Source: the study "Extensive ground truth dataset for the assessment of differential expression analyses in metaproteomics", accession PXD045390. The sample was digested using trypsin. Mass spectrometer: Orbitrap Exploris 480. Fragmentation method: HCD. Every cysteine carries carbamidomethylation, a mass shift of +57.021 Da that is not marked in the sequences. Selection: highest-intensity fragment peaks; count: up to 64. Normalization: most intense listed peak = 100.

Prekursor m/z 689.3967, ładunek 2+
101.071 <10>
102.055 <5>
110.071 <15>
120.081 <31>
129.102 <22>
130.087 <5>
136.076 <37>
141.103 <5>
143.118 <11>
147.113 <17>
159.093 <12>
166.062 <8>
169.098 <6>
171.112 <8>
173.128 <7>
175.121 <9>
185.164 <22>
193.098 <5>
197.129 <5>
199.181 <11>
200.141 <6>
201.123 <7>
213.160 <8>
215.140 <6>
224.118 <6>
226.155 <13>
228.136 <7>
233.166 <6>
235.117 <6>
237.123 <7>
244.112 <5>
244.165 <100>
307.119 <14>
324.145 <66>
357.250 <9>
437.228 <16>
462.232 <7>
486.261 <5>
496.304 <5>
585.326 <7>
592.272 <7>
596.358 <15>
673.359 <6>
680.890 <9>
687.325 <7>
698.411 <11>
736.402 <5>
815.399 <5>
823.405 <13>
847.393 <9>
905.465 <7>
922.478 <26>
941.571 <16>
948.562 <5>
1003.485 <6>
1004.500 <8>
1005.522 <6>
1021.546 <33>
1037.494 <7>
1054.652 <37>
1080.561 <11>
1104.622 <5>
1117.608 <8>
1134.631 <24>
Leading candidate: WHIDTGLVVIPK
P(correct): 0.65
Next best: WHLDTGLVVIPK [0.30]
I/L variants: identical fragment masses.
Precursor neutral mass: 1376.779 Da
Peak annotations for the leading candidate: 244.165: y2; 324.145: b2; 1054.652: y10; 1021.546: b9; 922.478: b8; 1134.631: b10; 185.164: internal LV-CO; 129.102: y1-H2O; 147.113: y1; 437.228: b3; 941.571: y9; 596.358: y11++; 110.071: imm H; 226.155: y2-H2O; 823.405: b7; 159.093: imm W; 143.118: internal GL-CO; 680.890: parent-NH3++; 357.250: y3; 171.112: internal GL; 213.160: internal LV; 130.087: y1-NH3